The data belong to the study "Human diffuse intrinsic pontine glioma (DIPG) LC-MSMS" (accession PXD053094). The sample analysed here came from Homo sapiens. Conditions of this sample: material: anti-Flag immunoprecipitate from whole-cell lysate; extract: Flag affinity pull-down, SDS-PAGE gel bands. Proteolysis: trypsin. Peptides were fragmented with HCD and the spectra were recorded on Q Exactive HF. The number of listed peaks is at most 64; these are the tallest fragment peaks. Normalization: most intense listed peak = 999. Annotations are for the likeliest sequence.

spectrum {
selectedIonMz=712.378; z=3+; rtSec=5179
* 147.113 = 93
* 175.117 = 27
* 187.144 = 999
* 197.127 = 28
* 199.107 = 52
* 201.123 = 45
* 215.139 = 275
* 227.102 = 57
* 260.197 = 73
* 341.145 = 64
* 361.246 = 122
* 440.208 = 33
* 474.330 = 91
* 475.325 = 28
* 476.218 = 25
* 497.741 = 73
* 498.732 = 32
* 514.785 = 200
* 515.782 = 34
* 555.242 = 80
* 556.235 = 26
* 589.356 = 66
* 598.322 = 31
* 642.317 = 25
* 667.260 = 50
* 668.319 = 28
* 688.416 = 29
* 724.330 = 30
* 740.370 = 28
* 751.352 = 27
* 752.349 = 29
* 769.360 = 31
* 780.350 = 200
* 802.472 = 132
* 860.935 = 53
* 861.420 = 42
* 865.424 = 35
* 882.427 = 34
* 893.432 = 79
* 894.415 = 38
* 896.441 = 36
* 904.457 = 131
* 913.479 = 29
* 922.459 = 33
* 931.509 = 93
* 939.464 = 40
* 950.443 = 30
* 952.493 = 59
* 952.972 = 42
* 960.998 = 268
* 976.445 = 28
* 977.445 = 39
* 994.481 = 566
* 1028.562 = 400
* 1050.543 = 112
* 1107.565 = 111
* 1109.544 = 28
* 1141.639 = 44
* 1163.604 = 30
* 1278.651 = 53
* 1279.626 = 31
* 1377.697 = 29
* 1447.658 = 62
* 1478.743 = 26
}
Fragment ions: 147.113 y1 | 260.197 y2 | 361.246 y3 | 474.330 y4 | 589.356 y5 | 688.416 y6 | 802.472 y7 | 931.509 y8 | 1028.562 y9 | 514.785 y9^2 | 1141.639 y10 | 1278.651 y11 | 860.935 y15^2 | 904.457 y16^2 | 960.998 y17^2 | 215.139 b2 | 994.481 b9 | 1107.565 b10 | 952.493 y17-NH3^2 | 197.127 b2-H2O | 977.445 b9-NH3 | 187.144 a2 | 199.107 int PE-CO | 201.123 int LS | 227.102 int PE | 341.145 int PEN | 555.242 int PENVD
Best hit: TILSNQTVDIPENVDITLK plus a sodium ion in place of a proton (+21.982 Da), site not determined (fairly high)
Species: Homo sapiens
Measured neutral mass: 2134.112 Da